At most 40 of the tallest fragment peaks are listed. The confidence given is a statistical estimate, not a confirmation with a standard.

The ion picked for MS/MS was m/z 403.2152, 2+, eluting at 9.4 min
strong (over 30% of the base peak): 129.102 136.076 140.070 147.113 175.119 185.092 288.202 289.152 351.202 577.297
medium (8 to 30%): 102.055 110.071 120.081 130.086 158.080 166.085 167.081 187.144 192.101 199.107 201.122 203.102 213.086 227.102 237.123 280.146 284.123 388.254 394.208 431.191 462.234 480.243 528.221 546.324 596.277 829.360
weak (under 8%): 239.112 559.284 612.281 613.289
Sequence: QMSAAGIK
Reliability: 90%
Modifications: none
Molecular formula: C33H60N10O11S
Matched intensity: 17%
Bond coverage: 3 of 7
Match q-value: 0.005
Order not fixed by the main ion series: Q1-M2, S3-A4, A5-I7
Fragment annotation:
129.102: y1-H2O
130.086: y1-NH3
147.113: y1
388.254: y4
394.208: precursor-H2O^2
528.221: b6-H2O
546.324: y6

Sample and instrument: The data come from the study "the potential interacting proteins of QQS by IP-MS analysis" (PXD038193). Source organism: Arabidopsis thaliana. The study looks for proteins that interact with QQS in Arabidopsis anthers at flower stages 12-15. Anthers from plants overexpressing tagged QQS (35S:QQS-Flag or 35S:QQS-GFP) and from wild type were immunoprecipitated with anti-FLAG or anti-GFP and analysed by MS. Wild type serves as the background control for each tag. Proteins were digested with trypsin. Acquired on LTQ with HCD.